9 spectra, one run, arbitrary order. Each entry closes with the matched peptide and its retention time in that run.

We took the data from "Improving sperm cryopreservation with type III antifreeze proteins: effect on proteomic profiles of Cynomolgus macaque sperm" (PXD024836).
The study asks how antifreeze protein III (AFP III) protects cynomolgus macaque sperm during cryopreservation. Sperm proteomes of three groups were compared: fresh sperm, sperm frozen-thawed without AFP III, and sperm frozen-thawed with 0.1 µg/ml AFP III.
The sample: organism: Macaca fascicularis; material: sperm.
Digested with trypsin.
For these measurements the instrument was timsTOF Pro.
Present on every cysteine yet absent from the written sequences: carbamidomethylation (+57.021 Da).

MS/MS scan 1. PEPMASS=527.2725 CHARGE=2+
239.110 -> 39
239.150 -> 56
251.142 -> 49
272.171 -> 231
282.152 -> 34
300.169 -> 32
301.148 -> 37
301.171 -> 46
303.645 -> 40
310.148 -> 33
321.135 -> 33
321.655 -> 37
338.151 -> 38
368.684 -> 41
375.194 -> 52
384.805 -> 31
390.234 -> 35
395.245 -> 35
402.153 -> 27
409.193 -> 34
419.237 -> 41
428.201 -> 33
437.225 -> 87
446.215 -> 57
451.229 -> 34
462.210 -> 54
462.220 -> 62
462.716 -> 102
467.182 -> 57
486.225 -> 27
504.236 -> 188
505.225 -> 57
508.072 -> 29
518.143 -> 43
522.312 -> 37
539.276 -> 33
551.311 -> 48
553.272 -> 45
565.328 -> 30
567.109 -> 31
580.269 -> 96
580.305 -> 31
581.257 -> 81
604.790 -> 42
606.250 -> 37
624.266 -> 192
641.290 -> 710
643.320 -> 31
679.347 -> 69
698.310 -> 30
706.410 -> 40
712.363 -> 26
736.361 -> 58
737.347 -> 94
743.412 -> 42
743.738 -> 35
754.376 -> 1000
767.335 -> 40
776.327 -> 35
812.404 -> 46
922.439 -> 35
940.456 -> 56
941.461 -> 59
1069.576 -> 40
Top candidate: LWLHEAER [99%]
Identified fragments:
m/z 272.171: a2
m/z 282.152: b2-H2O
m/z 300.169: b2
m/z 368.684: y6-H2O^2
m/z 375.194: y3
m/z 395.245: b3-H2O
m/z 437.225: internal-WLH
m/z 462.220: y7-NH3^2
m/z 467.182: internal-HEAE
m/z 486.225: y4-H2O
m/z 504.236: y4
m/z 624.266: y5-NH3
m/z 641.290: y5
m/z 679.347: b5
m/z 736.361: y6-H2O
m/z 737.347: y6-NH3
m/z 754.376: y6
m/z 922.439: y7-H2O
m/z 940.456: y7
m/z 941.461: y7 13C
Recorded at 12.3 min

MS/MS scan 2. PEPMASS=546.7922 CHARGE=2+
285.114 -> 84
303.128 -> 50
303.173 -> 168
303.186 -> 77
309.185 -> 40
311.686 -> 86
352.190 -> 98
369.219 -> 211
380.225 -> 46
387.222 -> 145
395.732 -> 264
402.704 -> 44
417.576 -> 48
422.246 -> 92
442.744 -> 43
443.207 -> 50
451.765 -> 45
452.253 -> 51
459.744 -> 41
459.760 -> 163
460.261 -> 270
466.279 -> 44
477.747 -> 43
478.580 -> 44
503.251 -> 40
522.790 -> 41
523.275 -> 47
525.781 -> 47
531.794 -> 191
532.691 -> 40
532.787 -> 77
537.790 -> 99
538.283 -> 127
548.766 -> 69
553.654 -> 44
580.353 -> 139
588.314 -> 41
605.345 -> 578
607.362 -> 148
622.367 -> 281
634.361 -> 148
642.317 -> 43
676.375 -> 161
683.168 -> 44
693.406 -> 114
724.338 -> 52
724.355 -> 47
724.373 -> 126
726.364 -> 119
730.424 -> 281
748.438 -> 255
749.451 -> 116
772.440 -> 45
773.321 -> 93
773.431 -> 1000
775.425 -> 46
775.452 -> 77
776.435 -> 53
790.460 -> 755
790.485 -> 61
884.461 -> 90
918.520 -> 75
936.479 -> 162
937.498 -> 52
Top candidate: SSQPAPRPPR [99%]
Identified fragments:
m/z 285.114: b3-H2O
m/z 303.128: b3
m/z 303.173: y5-NH3^2
m/z 311.686: y5^2
m/z 352.190: y3-NH3
m/z 369.219: y3
m/z 387.222: y7-NH3^2
m/z 395.732: y7^2
m/z 402.704: b8-NH3^2
m/z 422.246: internal-PAPR
m/z 459.744: b9^2
m/z 459.760: y8^2
m/z 537.790: prec-H2O^2
m/z 538.283: prec-NH3^2
m/z 605.345: y5-NH3
m/z 622.367: y5
m/z 676.375: y6-NH3
m/z 693.406: y6
m/z 724.373: b7
m/z 773.431: y7-NH3
m/z 790.460: y7
m/z 918.520: y8
Recorded at 4.1 min

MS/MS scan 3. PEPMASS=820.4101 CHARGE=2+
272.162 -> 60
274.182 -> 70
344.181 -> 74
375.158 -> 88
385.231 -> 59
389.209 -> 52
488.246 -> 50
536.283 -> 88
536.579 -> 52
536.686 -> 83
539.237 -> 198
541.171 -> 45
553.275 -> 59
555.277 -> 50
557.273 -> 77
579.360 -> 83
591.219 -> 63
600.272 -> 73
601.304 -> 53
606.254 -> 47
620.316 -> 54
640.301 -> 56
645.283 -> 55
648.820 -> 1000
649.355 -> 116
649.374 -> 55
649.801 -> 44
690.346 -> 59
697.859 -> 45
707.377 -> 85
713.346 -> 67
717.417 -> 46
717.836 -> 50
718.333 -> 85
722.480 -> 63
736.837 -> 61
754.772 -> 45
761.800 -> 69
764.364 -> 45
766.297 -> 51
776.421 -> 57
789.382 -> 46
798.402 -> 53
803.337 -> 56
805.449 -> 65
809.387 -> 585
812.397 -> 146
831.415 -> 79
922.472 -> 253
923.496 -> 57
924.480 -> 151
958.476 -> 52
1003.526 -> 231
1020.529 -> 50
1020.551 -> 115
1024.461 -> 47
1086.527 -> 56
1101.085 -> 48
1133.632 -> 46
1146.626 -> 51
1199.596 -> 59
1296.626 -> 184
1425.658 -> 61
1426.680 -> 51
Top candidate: LTEPNYLCLFDVR [90%]
Identified fragments:
m/z 274.182: y2
m/z 344.181: b3
m/z 389.209: y3
m/z 488.246: internal-PNYL
m/z 536.283: y4
m/z 555.277: b5
m/z 640.301: y10-NH3^2
m/z 648.820: y10^2
m/z 649.374: y5
m/z 713.346: y11^2
m/z 718.333: b6
m/z 809.387: y6
m/z 831.415: b7
m/z 922.472: y7
m/z 1086.527: b9-H2O
m/z 1199.596: y9
m/z 1296.626: y10
m/z 1425.658: y11
Recorded at 69.2 min

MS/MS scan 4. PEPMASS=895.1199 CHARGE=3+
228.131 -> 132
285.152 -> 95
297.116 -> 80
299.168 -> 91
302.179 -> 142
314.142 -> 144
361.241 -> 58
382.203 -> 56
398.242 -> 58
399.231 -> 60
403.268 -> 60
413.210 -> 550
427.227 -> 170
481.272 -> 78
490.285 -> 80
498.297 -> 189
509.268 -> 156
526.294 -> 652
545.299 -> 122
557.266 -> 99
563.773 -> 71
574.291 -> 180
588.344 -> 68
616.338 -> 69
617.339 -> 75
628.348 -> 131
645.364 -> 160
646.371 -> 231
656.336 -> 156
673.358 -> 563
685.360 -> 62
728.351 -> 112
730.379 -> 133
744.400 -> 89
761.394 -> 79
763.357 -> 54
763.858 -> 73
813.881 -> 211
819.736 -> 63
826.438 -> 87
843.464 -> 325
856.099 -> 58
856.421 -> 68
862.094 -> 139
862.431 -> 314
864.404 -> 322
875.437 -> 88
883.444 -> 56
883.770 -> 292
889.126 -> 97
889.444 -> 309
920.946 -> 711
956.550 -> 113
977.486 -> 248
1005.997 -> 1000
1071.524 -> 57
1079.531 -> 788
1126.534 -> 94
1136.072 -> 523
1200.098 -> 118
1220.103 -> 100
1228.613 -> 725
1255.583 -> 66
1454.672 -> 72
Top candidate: VQGQLFGILTTAAQEGGHNDGVETIK [99%]
Identified fragments:
m/z 228.131: b2
m/z 285.152: b3
m/z 299.168: internal-GQL
m/z 314.142: internal-QGQ
m/z 361.241: y3
m/z 413.210: b4
m/z 427.227: internal-QGQL
m/z 490.285: y4
m/z 498.297: a5
m/z 509.268: b5-NH3
m/z 526.294: b5
m/z 563.773: y11^2
m/z 645.364: a6
m/z 646.371: y6
m/z 656.336: b6-NH3
m/z 673.358: b6
m/z 730.379: b7
m/z 761.394: y7
m/z 763.357: y15^2
m/z 763.858: y15^2 13C
m/z 813.881: y16^2
m/z 826.438: b8-NH3
m/z 843.464: b8
m/z 862.094: y25^3
m/z 862.431: y25^3 13C
m/z 864.404: y17^2
m/z 875.437: y8
m/z 889.444: prec-NH3^3
m/z 920.946: y18^2
m/z 956.550: b9
m/z 977.486: y19^2
m/z 1005.997: y20^2
m/z 1079.531: y21^2
m/z 1126.534: y11
m/z 1136.072: y22^2
m/z 1200.098: y23^2
m/z 1220.103: y24-NH3^2
m/z 1228.613: y24^2
m/z 1255.583: y12
m/z 1454.672: y14
Recorded at 59.2 min

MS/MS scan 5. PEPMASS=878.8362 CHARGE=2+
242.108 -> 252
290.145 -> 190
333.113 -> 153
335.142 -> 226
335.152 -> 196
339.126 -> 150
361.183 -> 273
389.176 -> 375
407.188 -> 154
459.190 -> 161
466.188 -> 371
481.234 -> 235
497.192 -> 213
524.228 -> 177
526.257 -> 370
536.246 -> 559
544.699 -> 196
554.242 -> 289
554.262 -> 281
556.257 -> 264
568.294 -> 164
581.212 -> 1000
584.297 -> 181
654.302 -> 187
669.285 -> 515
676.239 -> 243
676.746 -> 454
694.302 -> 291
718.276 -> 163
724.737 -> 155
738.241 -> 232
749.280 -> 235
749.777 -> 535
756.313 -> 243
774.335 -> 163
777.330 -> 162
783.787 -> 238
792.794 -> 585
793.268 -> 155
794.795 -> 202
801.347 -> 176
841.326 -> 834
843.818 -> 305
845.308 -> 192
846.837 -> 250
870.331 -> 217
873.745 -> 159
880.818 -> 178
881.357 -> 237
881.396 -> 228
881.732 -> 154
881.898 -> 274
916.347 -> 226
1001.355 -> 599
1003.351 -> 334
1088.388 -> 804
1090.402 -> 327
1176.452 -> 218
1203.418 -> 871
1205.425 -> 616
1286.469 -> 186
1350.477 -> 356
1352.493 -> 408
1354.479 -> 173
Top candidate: ATSFFDSCM(ox)LDMCR [99%]
Identified fragments:
m/z 242.108: b3-H2O
m/z 335.152: y2
m/z 389.176: b4-H2O
m/z 407.188: b4
m/z 466.188: y3
m/z 536.246: b5-H2O
m/z 544.699: y8^2
m/z 554.262: b5
m/z 581.212: y4
m/z 669.285: b6
m/z 694.302: y5
m/z 749.280: y11^2
m/z 756.313: b7
m/z 777.330: y6-CH4SO
m/z 783.787: y12-H2O^2
m/z 792.794: y12^2
m/z 841.326: y6
m/z 846.837: prec-CH4SO^2
m/z 870.331: prec-NH3^2
m/z 916.347: b8
m/z 1001.355: y7
m/z 1088.388: y8
m/z 1176.452: b10
m/z 1203.418: y9
m/z 1350.477: y10
Recorded at 46.0 min

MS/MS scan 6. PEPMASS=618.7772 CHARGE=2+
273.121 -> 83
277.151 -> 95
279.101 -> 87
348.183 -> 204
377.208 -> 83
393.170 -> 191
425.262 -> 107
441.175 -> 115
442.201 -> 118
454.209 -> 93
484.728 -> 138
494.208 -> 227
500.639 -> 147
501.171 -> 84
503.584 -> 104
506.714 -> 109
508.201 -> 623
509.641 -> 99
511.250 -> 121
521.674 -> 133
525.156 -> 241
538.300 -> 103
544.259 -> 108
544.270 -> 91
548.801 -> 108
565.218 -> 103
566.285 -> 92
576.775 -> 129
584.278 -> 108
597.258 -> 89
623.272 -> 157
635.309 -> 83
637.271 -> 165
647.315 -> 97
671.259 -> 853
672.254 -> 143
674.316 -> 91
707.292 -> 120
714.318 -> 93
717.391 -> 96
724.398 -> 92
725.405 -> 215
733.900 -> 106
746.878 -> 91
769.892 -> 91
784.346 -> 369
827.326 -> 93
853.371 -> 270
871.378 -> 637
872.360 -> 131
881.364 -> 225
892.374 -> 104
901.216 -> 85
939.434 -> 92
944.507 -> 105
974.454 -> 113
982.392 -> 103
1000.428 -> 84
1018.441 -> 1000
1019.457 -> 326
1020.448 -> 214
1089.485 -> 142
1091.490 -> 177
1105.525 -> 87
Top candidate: FAFSIYDMDK [99%]
Identified fragments:
m/z 393.170: y3
m/z 508.201: y4
m/z 511.250: internal-FSIY
m/z 525.156: internal-YDMD
m/z 566.285: b5
m/z 671.259: y5
m/z 784.346: y6
m/z 853.371: y7-H2O
m/z 871.378: y7
m/z 1000.428: y8-H2O
m/z 1018.441: y8
m/z 1089.485: y9
Recorded at 54.0 min

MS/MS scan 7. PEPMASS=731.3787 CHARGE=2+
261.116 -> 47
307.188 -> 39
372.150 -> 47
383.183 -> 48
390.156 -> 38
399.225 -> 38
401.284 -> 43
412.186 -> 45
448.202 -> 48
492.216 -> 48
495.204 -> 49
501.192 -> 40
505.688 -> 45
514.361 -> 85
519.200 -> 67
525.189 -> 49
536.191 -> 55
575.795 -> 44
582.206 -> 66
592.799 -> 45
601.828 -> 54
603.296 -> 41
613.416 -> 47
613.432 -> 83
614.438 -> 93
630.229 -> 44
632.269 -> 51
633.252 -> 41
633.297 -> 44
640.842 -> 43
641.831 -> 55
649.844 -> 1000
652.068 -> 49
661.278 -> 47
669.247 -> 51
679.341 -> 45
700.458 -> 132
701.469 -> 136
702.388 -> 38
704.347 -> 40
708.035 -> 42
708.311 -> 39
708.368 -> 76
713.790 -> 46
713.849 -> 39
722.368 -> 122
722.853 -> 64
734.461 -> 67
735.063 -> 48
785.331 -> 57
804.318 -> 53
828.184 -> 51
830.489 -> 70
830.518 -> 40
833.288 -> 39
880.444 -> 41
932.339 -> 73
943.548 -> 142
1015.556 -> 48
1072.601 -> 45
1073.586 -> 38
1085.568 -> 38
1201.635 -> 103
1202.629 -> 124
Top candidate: YPEENESVLLLR [99%]
Identified fragments:
m/z 261.116: b2
m/z 372.150: b3-H2O
m/z 390.156: b3
m/z 401.284: y3
m/z 501.192: b4-H2O
m/z 514.361: y4
m/z 519.200: b4
m/z 592.799: y10-NH3^2
m/z 613.432: y5
m/z 633.252: b5
m/z 640.842: y11-H2O^2
m/z 649.844: y11^2
m/z 700.458: y6
m/z 722.368: prec-H2O^2
m/z 722.853: prec-NH3^2
m/z 943.548: y8
m/z 1072.601: y9
m/z 1201.635: y10
m/z 1202.629: y10 13C
Recorded at 43.1 min

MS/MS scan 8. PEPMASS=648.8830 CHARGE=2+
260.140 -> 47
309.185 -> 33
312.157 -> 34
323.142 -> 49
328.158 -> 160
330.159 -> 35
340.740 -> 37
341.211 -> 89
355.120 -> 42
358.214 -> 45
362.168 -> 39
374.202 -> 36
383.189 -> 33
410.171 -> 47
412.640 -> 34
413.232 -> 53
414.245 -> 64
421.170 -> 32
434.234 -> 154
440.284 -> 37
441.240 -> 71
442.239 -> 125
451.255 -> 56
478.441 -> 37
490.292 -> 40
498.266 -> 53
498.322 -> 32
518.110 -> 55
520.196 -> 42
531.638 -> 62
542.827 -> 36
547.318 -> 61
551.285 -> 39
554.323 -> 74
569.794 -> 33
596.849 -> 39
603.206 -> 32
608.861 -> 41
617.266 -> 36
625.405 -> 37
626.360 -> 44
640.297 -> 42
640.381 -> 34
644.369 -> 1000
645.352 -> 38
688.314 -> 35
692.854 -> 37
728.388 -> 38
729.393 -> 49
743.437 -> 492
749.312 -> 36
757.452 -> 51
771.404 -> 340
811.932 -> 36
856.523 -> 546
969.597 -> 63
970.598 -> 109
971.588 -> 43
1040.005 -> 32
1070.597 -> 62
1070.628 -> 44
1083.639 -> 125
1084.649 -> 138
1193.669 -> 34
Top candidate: NVNILVPITWK [99%]
Identified fragments:
m/z 328.158: b3
m/z 341.211: internal-NIL
m/z 434.234: y3
m/z 440.284: internal-VNIL
m/z 441.240: b4
m/z 498.266: internal-PITW
m/z 547.318: y4
m/z 554.323: b5
m/z 626.360: y5-H2O
m/z 644.369: y5
m/z 743.437: y6
m/z 856.523: y7
m/z 969.597: y8
m/z 1083.639: y9
m/z 1084.649: y9 13C
Recorded at 64.0 min

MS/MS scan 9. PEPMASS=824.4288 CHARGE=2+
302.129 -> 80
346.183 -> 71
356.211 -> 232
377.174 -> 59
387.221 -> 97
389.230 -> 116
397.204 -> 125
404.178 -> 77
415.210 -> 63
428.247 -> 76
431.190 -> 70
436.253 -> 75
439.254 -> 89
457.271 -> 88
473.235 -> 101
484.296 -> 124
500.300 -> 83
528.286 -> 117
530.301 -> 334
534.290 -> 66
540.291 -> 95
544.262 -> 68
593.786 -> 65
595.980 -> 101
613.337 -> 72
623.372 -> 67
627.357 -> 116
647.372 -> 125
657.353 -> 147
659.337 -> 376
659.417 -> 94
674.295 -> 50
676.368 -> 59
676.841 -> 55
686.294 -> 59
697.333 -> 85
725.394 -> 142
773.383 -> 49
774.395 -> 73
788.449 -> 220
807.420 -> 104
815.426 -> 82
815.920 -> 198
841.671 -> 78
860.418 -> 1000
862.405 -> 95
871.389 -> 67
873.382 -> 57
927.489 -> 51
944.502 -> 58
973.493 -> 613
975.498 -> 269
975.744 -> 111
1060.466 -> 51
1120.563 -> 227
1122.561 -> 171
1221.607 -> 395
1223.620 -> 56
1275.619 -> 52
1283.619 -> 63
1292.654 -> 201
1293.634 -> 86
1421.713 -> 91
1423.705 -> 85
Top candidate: LLEATFLSNEAANVR [99%]
Identified fragments:
m/z 356.211: b3
m/z 530.301: y5
m/z 657.353: b6-H2O
m/z 659.337: y6
m/z 773.383: y7
m/z 788.449: b7
m/z 815.426: prec-H2O^2
m/z 815.920: prec-NH3^2
m/z 860.418: y8
m/z 973.493: y9
m/z 1120.563: y10
m/z 1221.607: y11
m/z 1275.619: y12-NH3
m/z 1292.654: y12
m/z 1421.713: y13
Recorded at 50.9 min